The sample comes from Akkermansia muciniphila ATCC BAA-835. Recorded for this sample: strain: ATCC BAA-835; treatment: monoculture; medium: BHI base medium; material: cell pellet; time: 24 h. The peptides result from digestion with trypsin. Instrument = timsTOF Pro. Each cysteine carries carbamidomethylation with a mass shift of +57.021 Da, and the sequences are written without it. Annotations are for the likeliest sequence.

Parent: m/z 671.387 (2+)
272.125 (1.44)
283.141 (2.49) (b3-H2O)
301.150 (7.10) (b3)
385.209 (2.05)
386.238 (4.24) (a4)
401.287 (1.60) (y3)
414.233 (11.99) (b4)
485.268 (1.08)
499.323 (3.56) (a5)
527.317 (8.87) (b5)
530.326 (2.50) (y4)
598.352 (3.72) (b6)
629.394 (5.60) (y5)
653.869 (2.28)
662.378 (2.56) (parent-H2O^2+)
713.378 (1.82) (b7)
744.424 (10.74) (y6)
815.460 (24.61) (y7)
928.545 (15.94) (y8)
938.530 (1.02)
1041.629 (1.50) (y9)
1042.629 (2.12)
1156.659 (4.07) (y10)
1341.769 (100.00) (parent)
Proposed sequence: GKDILADVELLR (near certain)
Elemental formula: C59H104N16O19; Calculated monoisotopic mass: 1340.7664 Da; Backbone bonds with an ion: 8 of 11; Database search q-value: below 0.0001; Species: Akkermansia muciniphila; Precursor neutral mass: 1340.759 Da